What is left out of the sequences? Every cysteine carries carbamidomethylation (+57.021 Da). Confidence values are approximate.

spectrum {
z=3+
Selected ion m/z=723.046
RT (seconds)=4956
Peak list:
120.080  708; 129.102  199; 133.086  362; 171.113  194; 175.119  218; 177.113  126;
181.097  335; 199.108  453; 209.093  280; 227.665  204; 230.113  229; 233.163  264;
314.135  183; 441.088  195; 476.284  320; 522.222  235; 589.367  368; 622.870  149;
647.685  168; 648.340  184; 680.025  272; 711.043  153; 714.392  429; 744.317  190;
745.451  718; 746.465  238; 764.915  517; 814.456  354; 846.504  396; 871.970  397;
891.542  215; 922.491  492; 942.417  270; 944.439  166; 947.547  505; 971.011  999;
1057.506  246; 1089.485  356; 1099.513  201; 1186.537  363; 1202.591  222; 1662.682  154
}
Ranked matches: no confident match
Precursor neutral mass: 2166.116 Da

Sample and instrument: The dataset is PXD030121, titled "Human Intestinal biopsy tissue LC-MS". Taxon: Homo sapiens. Conditions of this sample: material: colon biopsy tissue; clinical group: severe ulcerative colitis; treatment: none (no infliximab history). Proteins were proteolysed with trypsin. Setup: Orbitrap Exploris 480, HCD.